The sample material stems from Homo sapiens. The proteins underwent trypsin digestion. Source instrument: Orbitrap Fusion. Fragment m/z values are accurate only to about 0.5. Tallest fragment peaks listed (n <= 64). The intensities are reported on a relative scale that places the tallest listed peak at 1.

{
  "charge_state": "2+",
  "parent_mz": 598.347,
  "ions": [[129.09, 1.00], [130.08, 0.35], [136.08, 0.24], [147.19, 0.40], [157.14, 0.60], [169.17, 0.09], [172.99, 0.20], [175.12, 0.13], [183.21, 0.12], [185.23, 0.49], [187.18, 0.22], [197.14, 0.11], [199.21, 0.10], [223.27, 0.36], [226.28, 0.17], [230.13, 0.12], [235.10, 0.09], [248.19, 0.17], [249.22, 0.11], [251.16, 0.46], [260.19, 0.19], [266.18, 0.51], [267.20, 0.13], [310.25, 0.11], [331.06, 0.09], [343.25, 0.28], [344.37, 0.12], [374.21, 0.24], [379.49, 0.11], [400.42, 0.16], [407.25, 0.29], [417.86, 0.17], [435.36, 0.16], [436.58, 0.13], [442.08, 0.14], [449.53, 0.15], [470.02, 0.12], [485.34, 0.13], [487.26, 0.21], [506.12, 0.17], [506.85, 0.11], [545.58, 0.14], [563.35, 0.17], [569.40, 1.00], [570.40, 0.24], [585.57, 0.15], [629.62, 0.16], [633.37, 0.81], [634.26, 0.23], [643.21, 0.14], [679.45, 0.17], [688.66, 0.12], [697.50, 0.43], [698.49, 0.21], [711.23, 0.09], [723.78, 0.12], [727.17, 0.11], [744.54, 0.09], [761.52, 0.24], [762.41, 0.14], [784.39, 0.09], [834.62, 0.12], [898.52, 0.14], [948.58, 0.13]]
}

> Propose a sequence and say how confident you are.
ALLHKPEM(+15.99)IK
Assignment confidence: secure
Close rivals: none in contention

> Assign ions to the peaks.
147.19 -> y1; 260.19 -> y2; 407.25 -> y3; 633.37 -> y5; 761.52 -> y6; 898.52 -> y7; 185.23 -> b2; 435.36 -> b4; 563.35 -> b5; 129.09 -> y1-H2O; 157.14 -> a2; 634.26 -> y5 13C; 762.41 -> y6 13C

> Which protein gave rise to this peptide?
Centrosomal protein of 192 kDa (CEP192, Q8TEP8), residues 1999 to 2008.

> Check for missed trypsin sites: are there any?
No.